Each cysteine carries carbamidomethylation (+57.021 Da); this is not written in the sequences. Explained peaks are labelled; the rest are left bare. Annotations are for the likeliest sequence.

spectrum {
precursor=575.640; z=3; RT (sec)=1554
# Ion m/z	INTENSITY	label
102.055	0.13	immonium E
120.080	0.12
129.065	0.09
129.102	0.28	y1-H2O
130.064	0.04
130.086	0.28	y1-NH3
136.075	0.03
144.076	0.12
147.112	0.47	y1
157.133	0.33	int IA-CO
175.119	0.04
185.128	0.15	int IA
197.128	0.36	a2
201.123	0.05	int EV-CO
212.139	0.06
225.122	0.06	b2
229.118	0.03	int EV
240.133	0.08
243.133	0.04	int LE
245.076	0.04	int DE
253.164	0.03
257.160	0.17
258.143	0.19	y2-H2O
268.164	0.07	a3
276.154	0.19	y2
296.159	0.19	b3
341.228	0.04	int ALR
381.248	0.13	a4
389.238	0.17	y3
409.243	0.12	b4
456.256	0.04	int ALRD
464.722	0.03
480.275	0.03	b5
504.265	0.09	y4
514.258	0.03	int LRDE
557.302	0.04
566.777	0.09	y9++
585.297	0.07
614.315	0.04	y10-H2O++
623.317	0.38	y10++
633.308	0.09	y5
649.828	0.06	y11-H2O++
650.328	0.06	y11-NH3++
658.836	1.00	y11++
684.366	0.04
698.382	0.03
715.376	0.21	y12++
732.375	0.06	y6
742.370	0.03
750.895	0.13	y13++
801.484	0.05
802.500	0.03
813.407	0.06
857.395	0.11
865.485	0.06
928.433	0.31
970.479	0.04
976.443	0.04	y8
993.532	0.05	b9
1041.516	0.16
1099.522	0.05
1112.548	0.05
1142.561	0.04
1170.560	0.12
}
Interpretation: [Gln->pyro-Glu]-QIALALRDEVEDLEK
Conf.: confident, 99%
Formula: C75H125N19O27; Monoisotopic mass: 1723.8992 Da; Bonds covered: 12 of 14; Precursor neutral mass: 1723.898 Da

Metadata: The proteins had been digested by trypsin. The fragmentation method was HCD, and the measurements were made on Q Exactive HF.